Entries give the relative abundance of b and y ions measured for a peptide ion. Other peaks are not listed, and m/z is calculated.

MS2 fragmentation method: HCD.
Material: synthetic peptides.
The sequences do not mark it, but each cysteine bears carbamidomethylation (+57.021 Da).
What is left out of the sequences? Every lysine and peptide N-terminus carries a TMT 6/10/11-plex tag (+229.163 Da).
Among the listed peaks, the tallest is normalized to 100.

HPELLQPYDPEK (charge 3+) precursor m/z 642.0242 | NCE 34
297.166 22 b_3(2+)
301.689 20 y_3(2+)
353.708 52 b_4(2+)
359.203 4 y_4(2+)
367.229 30 b_1
376.276 17 y_1
410.250 15 b_5(2+)
474.279 16 b_6(2+)
489.261 14 y_6(2+)
505.318 9 y_2
522.806 2 b_7(2+)
593.324 17 b_3
602.371 100 y_3
706.409 22 b_4
717.398 22 y_4
819.493 26 b_5
880.461 6 y_5
947.551 26 b_6
977.514 28 y_6
1322.694 2 b_9

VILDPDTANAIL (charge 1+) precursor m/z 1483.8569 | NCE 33
329.239 20 b_1
442.323 22 b_2
555.407 16 b_3
670.434 100 b_4
814.430 2 y_8
882.513 15 b_6
983.561 5 b_7
1054.598 5 b_8
1168.641 8 b_9
1239.678 11 b_10
1352.762 6 b_11

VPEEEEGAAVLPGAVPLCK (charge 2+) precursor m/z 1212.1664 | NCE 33
329.239 46 b_1
376.276 22 y_1
536.306 11 y_2
555.334 6 b_3
649.390 2 y_3
684.377 5 b_4
746.443 100 y_4
813.419 4 b_5
845.512 8 y_5
916.549 5 y_6
942.462 10 b_6
973.570 5 y_7
999.483 6 b_7
1048.051 2 y_18(2+)
1070.623 67 y_8
1141.557 18 b_9
1183.707 18 y_9
1240.626 31 b_10
1282.775 7 y_10
1353.710 40 b_11
1507.784 1 b_13
1578.821 3 b_14
1677.890 5 b_15